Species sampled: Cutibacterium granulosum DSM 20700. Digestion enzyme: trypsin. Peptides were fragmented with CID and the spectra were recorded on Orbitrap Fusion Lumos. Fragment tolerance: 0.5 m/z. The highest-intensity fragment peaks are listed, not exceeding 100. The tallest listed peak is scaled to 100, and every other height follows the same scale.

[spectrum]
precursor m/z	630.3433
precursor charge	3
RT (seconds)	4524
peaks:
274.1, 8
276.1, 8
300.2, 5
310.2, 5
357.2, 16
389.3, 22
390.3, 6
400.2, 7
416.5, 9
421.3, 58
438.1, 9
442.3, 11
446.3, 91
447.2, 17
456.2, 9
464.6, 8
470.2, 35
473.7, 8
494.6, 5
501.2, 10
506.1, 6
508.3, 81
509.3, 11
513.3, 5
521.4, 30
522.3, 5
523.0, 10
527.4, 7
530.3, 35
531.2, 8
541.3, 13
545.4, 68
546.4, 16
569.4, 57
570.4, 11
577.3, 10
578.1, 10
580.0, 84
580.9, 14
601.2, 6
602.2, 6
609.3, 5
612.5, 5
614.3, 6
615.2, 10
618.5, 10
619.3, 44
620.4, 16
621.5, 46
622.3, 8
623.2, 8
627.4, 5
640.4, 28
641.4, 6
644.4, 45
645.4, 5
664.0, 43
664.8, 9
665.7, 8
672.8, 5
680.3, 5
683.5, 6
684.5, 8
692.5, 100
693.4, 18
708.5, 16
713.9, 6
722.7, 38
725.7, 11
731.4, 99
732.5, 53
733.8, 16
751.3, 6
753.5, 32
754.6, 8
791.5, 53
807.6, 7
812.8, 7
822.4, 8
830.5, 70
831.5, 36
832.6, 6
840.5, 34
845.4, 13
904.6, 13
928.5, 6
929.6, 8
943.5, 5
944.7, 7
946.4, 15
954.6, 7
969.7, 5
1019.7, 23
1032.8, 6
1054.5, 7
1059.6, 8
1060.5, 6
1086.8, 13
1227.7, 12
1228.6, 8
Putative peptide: MC[Carbamidomethyl]LTLPETLVSVVGIEK (99%)
Elemental formula: C83H145N19O26S2
Calculated mass: 1888.0050 Da
Explained intensity: 53%
Bond coverage: 11 of 16
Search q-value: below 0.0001
Interpreted peaks:
| m/z | ion |
|---|---|
| 692.5 | y13++ |
| 731.4 | y7+ |
| 446.3 | y4+ |
| 580.0 | b10++ |
| 830.5 | y8+ |
| 545.4 | y5+ |
| 732.5 | y7+ iso1 |
| 644.4 | y6+ |
| 619.3 | b5+ |
| 664.0 | b12-H2O++ |
| 722.7 | b13++ |
| 831.5 | y8+ iso1 |
| 530.3 | b9++ |
| 521.4 | b9-H2O++ |
| 389.3 | y3+ |
| 447.2 | y4+ iso1 |
| 546.4 | y5+ iso1 |
| 620.4 | b5+ iso1 |
| 946.4 | b8+ |
| 845.4 | b7+ |
| 1227.7 | b11-H2O+ |
| 523.0 | y10++ |
| 1228.6 | b11-H2O+ iso1 |
| 1059.6 | b9+ |
| 473.7 | b8++ |
| 274.1 | b2-H2O+ |
| 276.1 | y2+ |
| 807.6 | b15++ |
| 527.4 | y5-H2O+ |
| 614.3 | b11-H2O++ |
| 1060.5 | b9+ iso1 |
| 390.3 | y3+ iso1 |
| 928.5 | b8-H2O+ |
| 645.4 | y6+ iso1 |
| 943.5 | y9+ |